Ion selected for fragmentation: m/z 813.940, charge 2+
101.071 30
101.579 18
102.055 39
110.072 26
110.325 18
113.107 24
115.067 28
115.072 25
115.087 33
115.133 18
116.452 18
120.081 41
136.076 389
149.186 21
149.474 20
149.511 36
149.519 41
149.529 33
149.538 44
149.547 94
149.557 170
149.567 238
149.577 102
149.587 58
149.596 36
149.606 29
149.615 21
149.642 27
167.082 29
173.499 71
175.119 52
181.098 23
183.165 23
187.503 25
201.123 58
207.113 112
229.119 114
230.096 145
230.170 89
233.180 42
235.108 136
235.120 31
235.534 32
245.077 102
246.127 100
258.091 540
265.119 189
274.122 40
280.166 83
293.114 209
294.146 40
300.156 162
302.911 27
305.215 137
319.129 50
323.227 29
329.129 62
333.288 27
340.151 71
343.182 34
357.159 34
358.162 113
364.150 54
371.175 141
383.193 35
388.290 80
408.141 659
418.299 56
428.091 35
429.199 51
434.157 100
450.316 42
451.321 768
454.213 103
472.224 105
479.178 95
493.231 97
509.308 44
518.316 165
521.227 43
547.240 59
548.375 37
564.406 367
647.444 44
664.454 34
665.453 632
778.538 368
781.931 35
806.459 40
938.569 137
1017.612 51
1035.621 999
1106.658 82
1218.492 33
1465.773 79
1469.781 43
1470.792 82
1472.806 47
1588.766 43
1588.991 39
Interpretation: YEDLAPC[Carbamidomethyl]ITLK[TMTpro]
Reliability: almost certain
Modified residues: carbamidomethylation on C7 and a TMTpro tag on K11
Explained intensity: 68%
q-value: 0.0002
Protein's organism: Mus musculus
Peaks accounted for: 1035.621 y6, 451.321 y1, 408.141 b3, 665.453 y3, 258.091 internal-PC[Carbamidomethyl], 136.076 imm(Y), 778.538 y4, 564.406 y2, 293.114 b2, 265.119 a2, 518.316 y6++, 300.156 internal-DLA, 230.096 internal-PC[Carbamidomethyl]-CO, 371.175 internal-PC[Carbamidomethyl]I, 305.215 tag ion, 938.569 y5, 229.119 internal-DL, 358.162 internal-EDL, 472.224 internal-PC[Carbamidomethyl]IT, 245.077 internal-ED, 246.127 internal-C[Carbamidomethyl]I-CO, 493.231 a4, 1106.658 y7, 340.151 internal-EDL-H2O, 329.129 internal-APC[Carbamidomethyl], 201.123 internal-DL-CO, 1017.612 y6-H2O, 429.199 internal-EDLA, 647.444 y3-H2O, 509.308 y6-H2O++, 521.227 b4, 274.122 internal-C[Carbamidomethyl]I, 102.055 imm(E)

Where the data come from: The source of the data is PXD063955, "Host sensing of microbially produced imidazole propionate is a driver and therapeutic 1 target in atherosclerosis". Species: Mus musculus. The protease here was trypsin. Fragmentation: HCD; instrument: Orbitrap Fusion.